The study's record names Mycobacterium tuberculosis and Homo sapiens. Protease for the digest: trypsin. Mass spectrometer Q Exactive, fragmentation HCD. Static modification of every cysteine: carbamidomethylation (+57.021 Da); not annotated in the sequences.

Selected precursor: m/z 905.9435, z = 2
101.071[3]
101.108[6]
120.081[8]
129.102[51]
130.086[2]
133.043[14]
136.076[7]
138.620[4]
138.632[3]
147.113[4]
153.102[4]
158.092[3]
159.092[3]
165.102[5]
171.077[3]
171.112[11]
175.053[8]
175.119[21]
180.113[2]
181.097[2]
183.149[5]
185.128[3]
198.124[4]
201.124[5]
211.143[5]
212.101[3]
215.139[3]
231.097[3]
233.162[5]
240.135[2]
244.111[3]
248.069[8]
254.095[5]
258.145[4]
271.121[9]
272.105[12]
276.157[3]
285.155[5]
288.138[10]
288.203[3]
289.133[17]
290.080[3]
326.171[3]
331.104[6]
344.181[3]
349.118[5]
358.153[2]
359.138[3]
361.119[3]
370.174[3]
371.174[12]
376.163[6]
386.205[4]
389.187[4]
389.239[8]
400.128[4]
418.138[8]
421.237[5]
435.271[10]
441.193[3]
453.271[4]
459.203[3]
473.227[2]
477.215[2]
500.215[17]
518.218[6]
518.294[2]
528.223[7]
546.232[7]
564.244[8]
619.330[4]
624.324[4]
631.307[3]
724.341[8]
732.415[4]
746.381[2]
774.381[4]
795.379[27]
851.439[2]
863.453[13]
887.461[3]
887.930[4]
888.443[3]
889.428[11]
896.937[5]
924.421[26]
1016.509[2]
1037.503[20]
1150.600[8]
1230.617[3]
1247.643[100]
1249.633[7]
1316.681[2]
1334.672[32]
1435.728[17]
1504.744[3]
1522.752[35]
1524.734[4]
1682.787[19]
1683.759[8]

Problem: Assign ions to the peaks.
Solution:
175.119  y1 +R
288.203  y2 +L
435.271  y3 +F
724.341  y5 +CE
795.379  y6 +A
924.421  y7 +E
1037.503  y8 +L
1150.600  y9 +L
1247.643  y10 +P
624.324  y10 2+
1334.672  y11 +S
1435.728  y12 +T
1522.752  y13 +S
1682.787  y14 +C
289.133  b2 +KC
376.163  b3 +S
477.215  b4 +T
564.244  b5 +S
774.381  b7 +PL
887.461  b8 +L
1016.509  b9 +E
158.092  y1-NH3
1230.617  y10-NH3
1504.744  y13-H2O
271.121  b2-H2O
272.105  b2-NH3
358.153  b3-H2O
359.138  b3-NH3
459.203  b4-H2O
546.232  b5-H2O
101.108  a1
746.381  a7
896.937  parent-H2O 2+
183.149  internal PL-CO
211.143  internal PL
248.069  internal CS
290.080  internal CE
331.104  internal CST-H2O
349.118  internal CST
361.119  internal EAC
453.271  internal PLLE
120.081  immonium F
133.043  immonium C(cam)

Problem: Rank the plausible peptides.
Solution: {"KCSTSPLLEACEFLR": "99%"}

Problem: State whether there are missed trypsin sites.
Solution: Yes, 1; the enzyme did not cut after K1.

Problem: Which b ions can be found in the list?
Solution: b2, b3, b4, b5, b7, b8 and b9.